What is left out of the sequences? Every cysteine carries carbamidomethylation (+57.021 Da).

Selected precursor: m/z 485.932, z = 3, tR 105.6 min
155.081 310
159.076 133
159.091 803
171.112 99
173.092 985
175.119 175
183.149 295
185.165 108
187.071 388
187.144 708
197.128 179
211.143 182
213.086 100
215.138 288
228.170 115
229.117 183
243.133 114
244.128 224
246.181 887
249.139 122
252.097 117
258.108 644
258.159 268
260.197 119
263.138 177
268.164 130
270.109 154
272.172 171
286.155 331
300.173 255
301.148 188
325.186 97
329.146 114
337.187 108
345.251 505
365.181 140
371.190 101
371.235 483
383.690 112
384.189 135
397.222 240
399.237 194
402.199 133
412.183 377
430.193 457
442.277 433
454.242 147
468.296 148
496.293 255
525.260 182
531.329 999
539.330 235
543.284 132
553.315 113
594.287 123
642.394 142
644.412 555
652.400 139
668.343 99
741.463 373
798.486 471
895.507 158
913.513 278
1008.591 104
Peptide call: TAAGELDGPLWVVK
Est. probability: 0.99
Other contenders: n/a
Mods: none
Chemical formula: C67H106N16O20
Matched intensity: 74%
Backbone bonds with an ion: 11 of 13
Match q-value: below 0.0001
Protein: Succinate--CoA ligase [ADP-forming] subunit beta (sucC, Q5LXC4)
Residues: 33-46
Taxon: Ruegeria pomeroyi
Observed mass: 1454.774 Da
Residues the ladder does not order: T1-A2, V13-K14
Marked peaks: 155.081 b2-H2O, 159.076 internal GE-CO, 159.091 imm. W, 173.092 b2, 183.149 internal PL-CO, 187.071 internal GE, 211.143 internal PL, 215.138 internal EL-CO, 228.170 y2-H2O, 229.117 internal LD, 243.133 internal EL, 244.128 b3, 246.181 y2, 258.108 internal AGE, 258.159 internal WV-CO, 268.164 internal GPL, 270.109 internal DGP, 286.155 internal WV, 301.148 b4, 329.146 internal AAGE, 345.251 y3, 371.190 internal AGEL, 371.235 y6^2, 397.222 internal PLW, 399.237 internal LWV, 402.199 a5, 412.183 b5-H2O, 430.193 b5, 454.242 internal GPLW, 496.293 internal PLWV, 525.260 b6-H2O, 531.329 y4, 644.412 y5, 741.463 y6, 798.486 y7, 895.507 y8-H2O, 913.513 y8, 1008.591 y9-H2O

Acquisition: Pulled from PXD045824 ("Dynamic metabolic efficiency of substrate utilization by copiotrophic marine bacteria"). Organisms in this study: Alteromonas macleodii and Ruegeria pomeroyi DSS-3. The sample: strain: DSS-3; material: cells; medium: acetate. Digestion protease: trypsin. Acquisition instrument: Orbitrap Fusion.